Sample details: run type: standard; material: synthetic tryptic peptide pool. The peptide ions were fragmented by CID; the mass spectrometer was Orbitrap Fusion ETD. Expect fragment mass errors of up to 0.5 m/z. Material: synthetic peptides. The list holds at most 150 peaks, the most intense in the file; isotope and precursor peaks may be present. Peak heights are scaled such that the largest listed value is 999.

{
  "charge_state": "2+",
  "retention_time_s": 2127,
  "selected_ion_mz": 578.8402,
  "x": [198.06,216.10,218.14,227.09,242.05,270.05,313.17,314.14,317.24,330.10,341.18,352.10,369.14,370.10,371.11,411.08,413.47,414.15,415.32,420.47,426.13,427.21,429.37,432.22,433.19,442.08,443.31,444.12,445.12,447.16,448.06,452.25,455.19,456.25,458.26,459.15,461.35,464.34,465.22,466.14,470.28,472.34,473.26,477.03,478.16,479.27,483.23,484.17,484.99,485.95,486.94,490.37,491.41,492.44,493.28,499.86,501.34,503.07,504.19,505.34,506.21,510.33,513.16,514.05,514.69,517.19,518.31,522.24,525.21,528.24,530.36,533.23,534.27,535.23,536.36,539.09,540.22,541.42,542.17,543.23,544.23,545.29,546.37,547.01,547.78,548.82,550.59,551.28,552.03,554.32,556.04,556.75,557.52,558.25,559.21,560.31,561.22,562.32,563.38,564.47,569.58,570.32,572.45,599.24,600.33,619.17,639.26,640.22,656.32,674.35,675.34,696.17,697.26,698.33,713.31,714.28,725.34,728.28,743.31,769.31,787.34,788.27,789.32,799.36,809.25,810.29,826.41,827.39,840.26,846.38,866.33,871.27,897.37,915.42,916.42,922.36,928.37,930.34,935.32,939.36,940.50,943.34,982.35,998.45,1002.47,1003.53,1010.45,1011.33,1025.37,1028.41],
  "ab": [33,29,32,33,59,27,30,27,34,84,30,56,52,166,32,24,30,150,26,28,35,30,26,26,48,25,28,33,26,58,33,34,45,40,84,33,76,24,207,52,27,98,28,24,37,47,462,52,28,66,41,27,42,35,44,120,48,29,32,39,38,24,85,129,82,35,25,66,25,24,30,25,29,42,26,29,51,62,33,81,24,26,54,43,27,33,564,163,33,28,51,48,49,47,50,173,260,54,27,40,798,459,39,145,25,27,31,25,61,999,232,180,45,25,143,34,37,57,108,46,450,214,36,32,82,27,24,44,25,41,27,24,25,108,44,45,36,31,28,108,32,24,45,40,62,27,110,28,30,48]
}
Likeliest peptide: GPSKLPYPVAK - 0.99
Mods: none
Chemical formula: C55H89N13O14
Precursor mass error: +0.6 ppm
Share of listed intensity explained: 46%
Bonds covered: 9 of 10
Residues the ladder does not order: P6-Y7
Marked peaks: 242.05 b3, 352.10 b4-H2O, 370.10 b4, 371.11 b4 13C, 414.15 y4, 415.32 y4 13C, 458.26 y8 2+, 465.22 b5-H2O, 483.23 b5, 484.17 b5 13C, 550.59 y10 2+, 569.58 p-H2O 2+, 674.35 y6, 675.34 y6 13C, 743.31 b7, 787.34 y7, 788.27 y7 13C, 840.26 b8, 915.42 y8, 916.42 y8 13C, 922.36 b9-NH3, 939.36 b9, 940.50 b9 13C, 1002.47 y9, 1003.53 y9 13C, 1010.45 b10, 1011.33 b10 13C